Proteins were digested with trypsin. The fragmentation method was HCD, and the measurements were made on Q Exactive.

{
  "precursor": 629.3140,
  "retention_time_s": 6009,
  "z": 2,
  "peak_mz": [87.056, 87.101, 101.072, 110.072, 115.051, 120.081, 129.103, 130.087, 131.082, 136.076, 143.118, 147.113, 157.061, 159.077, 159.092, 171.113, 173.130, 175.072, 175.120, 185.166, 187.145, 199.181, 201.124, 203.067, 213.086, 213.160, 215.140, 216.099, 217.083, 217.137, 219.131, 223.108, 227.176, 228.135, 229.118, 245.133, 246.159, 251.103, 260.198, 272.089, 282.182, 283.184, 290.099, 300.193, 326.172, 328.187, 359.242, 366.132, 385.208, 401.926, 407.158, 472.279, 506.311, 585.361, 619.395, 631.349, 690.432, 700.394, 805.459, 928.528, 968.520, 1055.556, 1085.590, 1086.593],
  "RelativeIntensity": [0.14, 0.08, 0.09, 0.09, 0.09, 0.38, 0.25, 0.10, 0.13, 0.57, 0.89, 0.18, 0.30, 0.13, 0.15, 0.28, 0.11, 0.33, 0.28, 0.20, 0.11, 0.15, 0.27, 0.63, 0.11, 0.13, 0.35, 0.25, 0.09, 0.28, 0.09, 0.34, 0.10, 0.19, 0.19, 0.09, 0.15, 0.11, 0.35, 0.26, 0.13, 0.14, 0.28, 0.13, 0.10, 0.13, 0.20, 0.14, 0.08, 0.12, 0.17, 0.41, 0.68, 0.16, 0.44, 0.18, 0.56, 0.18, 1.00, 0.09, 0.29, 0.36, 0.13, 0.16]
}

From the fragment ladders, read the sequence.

Taking the precursor at m/z 629.3140 with its charge of 2+, we get a neutral mass of 1256.613 Da.

y fragments, read from the C-terminus, starting with one water and one proton (19.018):
y1 175.120: +156.102 = R
y2 246.159: +71.039 = A
y3 359.242: +113.083 = L/I
y4 506.311: +147.069 = F
y5 619.395: +113.084 = L/I
y6 690.432: +71.037 = A
y7 805.459: +115.027 = D
y8 968.520: +163.061 = Y
y9 1055.556: +87.036 = S
Interval from the last y ion to the full peptide (MH+): 202.06 = a gap consistent with A + M, or D + S

b series | from N-terminus | start H+ (1.007):
b2 203.067: +202.060 = a gap consistent with A + M, or D + S
b3 290.099: +87.032 = S

These singly charged ions give only part of the sequence: {202.060}SYDALFLAR. Each L may be isoleucine.

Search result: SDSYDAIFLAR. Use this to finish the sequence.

SD accounts for the 202.060 gap (calc. 202.059).
Peptide mass: 1256.604 Da (calculated).

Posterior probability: 99%
Explained peaks: 120.08 = immonium F, 136.08 = immonium Y, 175.07 = a2, 175.12 = y1, 203.07 = b2, 223.11 = internal SY-28, 246.16 = y2, 251.10 = internal SY, 272.09 = b3-18, 290.10 = b3, 359.24 = y3, 366.13 = internal DSY, 506.31 = y4, 619.40 = y5, 690.43 = y6, 805.46 = y7, 968.52 = y8, 1055.56 = y9